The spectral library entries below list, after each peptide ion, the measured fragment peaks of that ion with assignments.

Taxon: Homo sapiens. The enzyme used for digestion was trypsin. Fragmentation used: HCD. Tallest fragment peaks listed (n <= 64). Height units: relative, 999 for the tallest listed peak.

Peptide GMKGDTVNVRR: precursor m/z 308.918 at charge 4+
104.053(253) [immonium M]
112.087(117) [immonium R-NH3]
113.071(789)
116.071(30)
127.050(28)
129.103(838)
141.066(27)
141.102(40)
155.118(32)
158.093(25) [y(1)-NH3]
161.074(156) [a(2)]
169.098(40)
173.056(33) [internal-GD]
173.129(140) [internal-TV-CO]
175.119(416) [y(1)]
186.124(52) [internal-KG]
189.069(25) [b(2)]
201.124(31) [internal-TV]
214.119(46) [internal-VN]
215.648(36) [y(3)^2]
220.641(27)
226.123(28)
256.093(31) [internal-GDT-H2O]
264.157(100) [y(4)-NH3^2]
272.670(461) [y(4)^2]
274.103(44) [internal-GDT]
278.155(45)
301.151(97) [internal-KGD]
314.193(68) [y(2)-NH3]
322.204(455) [y(5)^2]
327.164(29)
337.190(48)
342.863(28)
343.193(235)
348.868(78) [y(9)^3]
350.714(57)
363.721(35) [y(6)-H2O^2]
370.220(33) [internal-NVR]
372.727(750) [y(6)^2]
374.194(28)
384.188(35)
388.227(37)
413.263(52) [y(3)-NH3]
421.235(30) [y(7)-H2O^2]
423.247(26)
430.241(106) [y(7)^2]
432.191(28) [internal-MKGD]
449.747(235) [y(8)-H2O^2]
458.752(999) [y(8)^2]
463.746(34)
487.297(29)
489.208(26) [b(5)]
502.310(25)
510.279(35)
513.794(51) [y(9)-H2O^2]
514.288(58) [y(9)-NH3^2]
522.800(222) [y(9)^2]
527.305(253) [y(4)-NH3]
544.332(60) [y(4)]
570.338(26)
588.344(34)
626.374(44) [y(5)-NH3]
742.391(30)
760.398(30)
Match confidence: 99%

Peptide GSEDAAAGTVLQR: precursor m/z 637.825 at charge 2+
127.051(37) [b(2)-H2O]
130.050(31)
146.704(29)
158.093(40) [y(1)-NH3]
162.516(29)
175.120(201) [y(1)]
193.884(33)
206.230(34)
216.593(37)
217.082(63) [internal-SE]
227.067(77) [internal-ED-H2O]
228.663(39)
242.151(56) [internal-LQ]
243.122(41)
245.078(59) [internal-ED]
252.100(37)
256.095(50) [b(3)-H2O]
270.705(47)
286.152(66) [y(2)-NH3]
289.162(48)
303.178(53) [y(2)]
314.103(66)
382.214(47)
415.148(48)
416.264(75) [y(3)]
424.150(51)
442.159(170) [b(5)-H2O]
474.042(46)
515.334(184) [y(4)]
548.212(48)
616.380(68) [y(5)]
655.390(172) [y(6)-H2O]
673.402(999) [y(6)]
744.442(892) [y(7)]
815.478(492) [y(8)]
857.800(63)
886.510(173) [y(9)]
1047.242(63)
1103.514(59)
Match confidence: 99%

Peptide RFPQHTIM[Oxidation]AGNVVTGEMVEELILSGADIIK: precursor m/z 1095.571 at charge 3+
110.071(99) [immonium H]
129.102(132) [y(1)-H2O]
130.086(78) [y(1)-NH3]
147.113(155) [y(1)]
156.029(59)
174.131(67)
201.124(72) [internal-VT]
209.007(59)
218.260(72)
259.155(105)
260.196(139) [y(2)]
288.119(119) [internal-TGE]
304.177(319) [b(2)]
357.177(201) [internal-GADI]
373.282(117) [y(3)]
390.143(102) [internal-M[Oxidation]AGN]
426.196(178)
442.266(93)
444.207(460)
470.198(86)
488.307(363) [y(4)]
489.202(93) [internal-EMVE]
514.259(338) [b(8)^2]
517.774(92)
529.289(490) [b(4)]
546.291(116)
557.288(132)
616.360(585) [y(6)]
626.306(151) [b(11)-H2O^2]
635.312(921) [b(11)^2]
653.347(204)
662.345(113)
666.349(371) [b(5)]
670.381(132)
670.848(125)
675.837(141) [b(12)-H2O^2]
684.849(847) [b(12)^2]
685.344(860) [b(12)^2 iso1]
703.400(999) [y(7)]
734.381(191) [b(13)^2]
749.397(117)
767.395(121) [b(6)]
808.454(113)
816.482(938) [y(8)]
845.923(135)
877.938(440) [b(16)^2]
880.478(545) [b(7)]
911.465(112)
929.569(807) [y(9)]
943.456(151) [b(17)^2]
992.995(126) [b(18)^2]
993.494(343)
1027.524(149) [b(8)]
1058.004(134)
1100.576(109)
1122.028(178) [b(20)^2]
1122.538(388) [b(20)^2 iso1]
1147.578(139)
1171.692(312) [y(11)]
1179.067(155)
1300.728(520) [y(12)]
1301.752(200)
1306.742(116)
1313.725(130)
Match confidence: 99%

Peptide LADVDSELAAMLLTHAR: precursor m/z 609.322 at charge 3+
100.077(36)
102.055(40) [immonium E]
104.053(64) [immonium M]
110.072(52) [immonium H]
120.081(147)
129.103(63)
136.076(61)
137.117(296)
157.134(999) [a(2)]
159.113(34)
160.839(34)
167.055(35)
175.119(134) [y(1)]
179.456(33)
185.129(677) [b(2)]
185.165(55)
187.108(245) [internal-DV-CO]
199.181(174) [internal-LL-CO]
213.160(67)
215.102(72) [internal-DV]
215.139(174) [internal-LT]
217.082(43) [internal-SE]
227.176(154) [internal-LL]
239.095(64)
243.134(223) [internal-EL]
246.156(49) [y(2)]
300.155(488) [b(3)]
314.099(47) [internal-DSE-H2O]
330.129(49) [internal-DVD]
332.109(69) [internal-DSE]
355.070(145)
371.230(159)
383.215(222) [y(3)]
484.263(327) [y(4)]
514.636(40)
528.194(75)
548.818(71) [y(10)^2]
597.348(451) [y(5)]
613.336(76) [y(11)^2]
656.856(206) [y(12)^2]
659.288(73)
687.894(42)
701.356(41)
710.434(403) [y(6)]
714.371(317) [y(13)^2]
715.363(46)
730.321(137) [b(7)]
763.902(189) [y(14)^2]
801.363(82)
801.951(70)
821.416(784) [y(15)^2]
841.472(370) [y(7)]
846.943(53)
856.442(52)
856.935(416) [y(16)^2]
912.506(525) [y(8)]
983.549(612) [y(9)]
1096.625(187) [y(10)]
1197.623(67)
1262.266(47)
1560.046(44)
1674.296(43)
Match confidence: 99%